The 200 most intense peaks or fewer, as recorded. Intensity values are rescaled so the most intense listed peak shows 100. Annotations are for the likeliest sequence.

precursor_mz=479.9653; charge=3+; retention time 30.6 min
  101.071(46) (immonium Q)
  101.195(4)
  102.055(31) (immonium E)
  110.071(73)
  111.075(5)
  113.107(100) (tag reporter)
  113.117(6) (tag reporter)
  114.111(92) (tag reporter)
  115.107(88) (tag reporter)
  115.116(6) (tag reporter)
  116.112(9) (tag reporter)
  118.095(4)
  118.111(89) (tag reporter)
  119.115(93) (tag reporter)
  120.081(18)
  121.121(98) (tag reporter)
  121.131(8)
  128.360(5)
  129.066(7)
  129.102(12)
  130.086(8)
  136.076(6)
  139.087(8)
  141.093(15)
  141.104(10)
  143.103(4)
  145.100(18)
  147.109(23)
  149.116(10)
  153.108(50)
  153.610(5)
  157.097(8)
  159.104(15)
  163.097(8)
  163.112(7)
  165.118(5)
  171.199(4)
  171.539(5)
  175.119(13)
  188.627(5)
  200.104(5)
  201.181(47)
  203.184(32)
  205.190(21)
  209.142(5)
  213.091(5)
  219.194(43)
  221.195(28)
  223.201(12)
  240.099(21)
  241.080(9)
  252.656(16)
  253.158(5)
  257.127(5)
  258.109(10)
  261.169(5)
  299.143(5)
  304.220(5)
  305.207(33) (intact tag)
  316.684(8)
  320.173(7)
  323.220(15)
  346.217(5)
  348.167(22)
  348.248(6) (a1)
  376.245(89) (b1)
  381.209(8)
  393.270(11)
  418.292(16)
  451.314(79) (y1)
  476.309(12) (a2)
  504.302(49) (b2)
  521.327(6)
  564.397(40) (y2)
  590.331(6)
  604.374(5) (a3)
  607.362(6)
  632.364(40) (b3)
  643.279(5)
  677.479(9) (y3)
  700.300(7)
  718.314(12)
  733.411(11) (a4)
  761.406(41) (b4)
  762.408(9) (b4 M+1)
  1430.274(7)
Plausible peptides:
1) (+304.21)-AQQELIK(+304.21)	possible, 50%
2) (+304.21)-AQQEILK(+304.21)	possible, 50%
Precursor neutral mass: 1436.874 Da

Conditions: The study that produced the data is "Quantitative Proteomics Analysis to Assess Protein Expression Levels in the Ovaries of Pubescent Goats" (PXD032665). Taxon: Capra hircus. Digest: trypsin. MS used: Q Exactive HF.